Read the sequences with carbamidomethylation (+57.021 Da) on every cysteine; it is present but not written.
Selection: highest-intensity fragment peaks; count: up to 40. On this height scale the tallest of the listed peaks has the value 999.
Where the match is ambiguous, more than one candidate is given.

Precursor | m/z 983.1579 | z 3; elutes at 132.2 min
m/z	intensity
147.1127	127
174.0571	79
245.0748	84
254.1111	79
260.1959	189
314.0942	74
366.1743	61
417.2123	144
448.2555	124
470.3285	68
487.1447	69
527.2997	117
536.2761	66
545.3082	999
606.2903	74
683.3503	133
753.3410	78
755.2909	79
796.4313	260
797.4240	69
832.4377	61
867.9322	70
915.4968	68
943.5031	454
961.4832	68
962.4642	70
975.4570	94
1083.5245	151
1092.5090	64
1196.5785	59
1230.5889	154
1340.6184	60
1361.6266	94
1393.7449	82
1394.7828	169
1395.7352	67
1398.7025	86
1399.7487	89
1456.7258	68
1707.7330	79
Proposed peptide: HGDLLFLFPSSLAGPSSEMETSVPPGFK
Confidence in the match: highly likely, 90%
PTMs: none; Formula: C135H203N31O41S; Calculated mass: 2946.4473 Da; Error: +1.5 ppm; Explained intensity: 41%; Bond coverage: 6 of 27; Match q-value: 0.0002; Observed mass: 2946.452 Da
Labelled peaks:
147.1127	127	y1+
174.0571	79	?
245.0748	84	?
254.1111	79	?
260.1959	189	?
314.0942	74	?
366.1743	61	?
417.2123	144	?
448.2555	124	y4+
470.3285	68	?
487.1447	69	?
527.2997	117	?
536.2761	66	?
545.3082	999	y5+
606.2903	74	?
683.3503	133	b6+
753.3410	78	?
755.2909	79	?
796.4313	260	b7+
797.4240	69	?
832.4377	61	?
867.9322	70	?
915.4968	68	?
943.5031	454	b8+
961.4832	68	?
962.4642	70	?
975.4570	94	?
1083.5245	151	?
1092.5090	64	?
1196.5785	59	?
1230.5889	154	?
1340.6184	60	?
1361.6266	94	?
1393.7449	82	?
1394.7828	169	?
1395.7352	67	?
1398.7025	86	?
1399.7487	89	?
1456.7258	68	?
1707.7330	79	?

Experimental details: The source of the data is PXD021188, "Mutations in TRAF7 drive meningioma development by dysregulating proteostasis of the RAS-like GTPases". Taxonomy: Homo sapiens. Sample conditions: material: primary meningeal cells; extract: tryptic digest, total proteome. Proteins were proteolysed with trypsin. Instrument | Q Exactive HF.